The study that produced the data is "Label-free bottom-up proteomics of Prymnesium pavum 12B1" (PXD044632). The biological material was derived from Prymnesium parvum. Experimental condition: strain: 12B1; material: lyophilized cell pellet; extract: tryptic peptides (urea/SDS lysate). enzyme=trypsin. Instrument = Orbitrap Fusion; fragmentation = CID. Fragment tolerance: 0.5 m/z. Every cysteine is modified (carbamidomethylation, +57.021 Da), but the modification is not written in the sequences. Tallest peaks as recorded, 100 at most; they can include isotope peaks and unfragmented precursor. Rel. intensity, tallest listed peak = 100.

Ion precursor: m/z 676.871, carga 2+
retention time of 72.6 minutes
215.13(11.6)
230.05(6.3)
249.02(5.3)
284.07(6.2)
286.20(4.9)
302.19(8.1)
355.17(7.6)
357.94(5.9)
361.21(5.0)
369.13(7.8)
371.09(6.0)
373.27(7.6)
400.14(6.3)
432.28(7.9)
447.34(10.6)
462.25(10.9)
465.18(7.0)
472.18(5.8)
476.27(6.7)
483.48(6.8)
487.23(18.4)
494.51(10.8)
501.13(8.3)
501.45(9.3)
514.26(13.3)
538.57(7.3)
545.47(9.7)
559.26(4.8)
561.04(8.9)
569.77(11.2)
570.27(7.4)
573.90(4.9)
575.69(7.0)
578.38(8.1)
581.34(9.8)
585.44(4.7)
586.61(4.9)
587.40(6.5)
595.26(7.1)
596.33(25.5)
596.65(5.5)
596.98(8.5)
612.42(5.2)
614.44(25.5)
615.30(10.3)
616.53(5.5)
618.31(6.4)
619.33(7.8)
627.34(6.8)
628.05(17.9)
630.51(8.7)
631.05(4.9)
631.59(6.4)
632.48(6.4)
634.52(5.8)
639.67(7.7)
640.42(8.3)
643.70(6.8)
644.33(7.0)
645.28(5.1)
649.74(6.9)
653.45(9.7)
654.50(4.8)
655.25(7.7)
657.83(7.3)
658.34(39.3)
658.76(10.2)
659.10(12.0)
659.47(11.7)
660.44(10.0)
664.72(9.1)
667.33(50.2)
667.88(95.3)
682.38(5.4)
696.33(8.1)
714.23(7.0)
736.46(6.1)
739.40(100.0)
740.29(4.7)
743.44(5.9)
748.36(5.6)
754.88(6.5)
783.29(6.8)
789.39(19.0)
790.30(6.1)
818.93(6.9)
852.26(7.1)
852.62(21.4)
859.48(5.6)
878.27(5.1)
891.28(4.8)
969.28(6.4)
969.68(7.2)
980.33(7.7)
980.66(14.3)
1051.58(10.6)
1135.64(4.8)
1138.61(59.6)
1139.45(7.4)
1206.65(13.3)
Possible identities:
  TISAQLGTSYLAK: secure
Chemical formula: C60H101N15O20
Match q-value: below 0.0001
Protein match: Dynamin GTPase (AB1Y20_021226, A0AB34JKX7)
Position in protein: 268-280
Order not shown by the fragments: T1-I2, Y10-L11
Fragment assignments: 215.13 [b2] | 302.19 [b3] | 355.17 [b4-18] | 373.27 [b4] | 476.27 [y4-18] | 501.13 [b5] | 569.77 [y11^2+] | 581.34 [y5] | 596.33 [b6-18] | 614.44 [b6] | 615.30 [b6 13C] | 653.45 [b7-18] | 667.88 [precursor-18^2+] | 682.38 [y6] | 739.40 [y7] | 740.29 [y7 13C] | 852.62 [y8] | 859.48 [b9] | 980.66 [y9] | 1051.58 [y10] | 1135.64 [b11] | 1138.61 [y11] | 1139.45 [y11 13C] | 1206.65 [b12]